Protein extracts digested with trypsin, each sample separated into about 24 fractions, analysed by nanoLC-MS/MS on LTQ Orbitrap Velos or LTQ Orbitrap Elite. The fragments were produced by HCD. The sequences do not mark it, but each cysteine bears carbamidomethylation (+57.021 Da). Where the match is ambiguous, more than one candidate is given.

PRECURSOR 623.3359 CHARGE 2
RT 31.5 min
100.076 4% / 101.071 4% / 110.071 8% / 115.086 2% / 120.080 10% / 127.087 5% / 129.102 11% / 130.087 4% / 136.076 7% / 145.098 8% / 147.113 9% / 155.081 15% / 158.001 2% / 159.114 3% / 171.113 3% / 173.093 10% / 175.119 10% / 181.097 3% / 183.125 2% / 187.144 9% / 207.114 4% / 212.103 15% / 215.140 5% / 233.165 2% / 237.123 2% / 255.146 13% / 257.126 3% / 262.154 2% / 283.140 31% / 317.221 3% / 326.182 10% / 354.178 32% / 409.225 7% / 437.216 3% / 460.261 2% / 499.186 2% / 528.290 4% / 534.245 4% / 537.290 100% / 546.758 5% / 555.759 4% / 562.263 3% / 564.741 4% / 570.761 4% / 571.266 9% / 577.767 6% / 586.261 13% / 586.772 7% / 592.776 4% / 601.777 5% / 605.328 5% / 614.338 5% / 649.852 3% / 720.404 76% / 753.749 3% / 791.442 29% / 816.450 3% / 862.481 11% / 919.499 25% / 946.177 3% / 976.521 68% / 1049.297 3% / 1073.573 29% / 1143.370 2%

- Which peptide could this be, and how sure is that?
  {"ATPGGAAPTIFSR": "confident"}

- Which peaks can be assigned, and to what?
  - 175.12: y1
- 262.15: y2
- 409.23: y3
- 720.40: y6
- 791.44: y7
- 862.48: y8
- 919.50: y9
- 976.52: y10
- 1073.57: y11
- 537.29: y11++
- 173.09: b2
- 528.29: y11-H2O++
- 155.08: b2-H2O
- 437.22: b6-H2O
- 145.10: a2
- 187.14: internal TI-CO
- 212.10: internal PGG
- 215.14: internal TI
- 257.13: internal GGAA
- 283.14: internal PGGA
- 354.18: internal PGGAA
- 120.08: immonium F

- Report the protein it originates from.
  Adenosine 5'-monophosphoramidase HINT2 (HINT2, Q9BX68), residues 46 to 58.